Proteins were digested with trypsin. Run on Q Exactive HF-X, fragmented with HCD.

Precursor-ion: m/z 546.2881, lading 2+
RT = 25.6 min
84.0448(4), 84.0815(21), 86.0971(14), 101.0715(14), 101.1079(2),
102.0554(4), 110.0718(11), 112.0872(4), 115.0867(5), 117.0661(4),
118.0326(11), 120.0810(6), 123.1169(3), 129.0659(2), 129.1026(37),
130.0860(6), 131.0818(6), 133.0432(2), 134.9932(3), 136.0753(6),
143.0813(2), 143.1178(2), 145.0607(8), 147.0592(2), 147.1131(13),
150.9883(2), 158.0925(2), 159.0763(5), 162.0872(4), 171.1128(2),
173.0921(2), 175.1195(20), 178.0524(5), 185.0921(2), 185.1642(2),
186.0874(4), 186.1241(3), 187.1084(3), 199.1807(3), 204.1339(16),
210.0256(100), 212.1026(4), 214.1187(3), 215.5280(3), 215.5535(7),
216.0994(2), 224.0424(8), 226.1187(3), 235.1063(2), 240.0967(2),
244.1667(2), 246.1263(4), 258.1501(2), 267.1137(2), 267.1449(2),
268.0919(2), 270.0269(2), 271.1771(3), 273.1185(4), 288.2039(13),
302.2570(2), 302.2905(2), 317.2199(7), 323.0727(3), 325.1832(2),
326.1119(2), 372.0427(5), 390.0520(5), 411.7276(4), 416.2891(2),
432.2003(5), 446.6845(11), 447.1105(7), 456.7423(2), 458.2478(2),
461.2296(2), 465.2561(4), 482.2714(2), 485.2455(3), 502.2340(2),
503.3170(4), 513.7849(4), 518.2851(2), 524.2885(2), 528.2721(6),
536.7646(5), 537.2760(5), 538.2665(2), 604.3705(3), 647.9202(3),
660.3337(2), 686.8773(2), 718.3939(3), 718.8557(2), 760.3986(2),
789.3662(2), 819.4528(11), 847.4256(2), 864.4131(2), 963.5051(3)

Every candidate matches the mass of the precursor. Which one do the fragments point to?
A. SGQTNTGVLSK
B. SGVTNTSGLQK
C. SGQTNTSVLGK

C

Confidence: 0.99
Annotation: y1 at 147.1131 | y2 at 204.1339 | y3 at 317.2199 | y4 at 416.2891 | y5 at 503.3170 | y6 at 604.3705 | y8 at 819.4528 | b2 at 145.0607 | b3 at 273.1185 | y1-H2O at 129.1026 | y1-NH3 at 130.0860 | y2-H2O at 186.1241 | y2-NH3 at 187.1084 | y9-H2O²⁺ at 465.2561 | a2 at 117.0661 | precursor-H2O²⁺ at 537.2760 | immonium Q-NH3 at 84.0448 | immonium K-NH3 at 84.0815 | immonium L/I at 86.0971 | immonium Q at 101.0715 | immonium K at 101.1079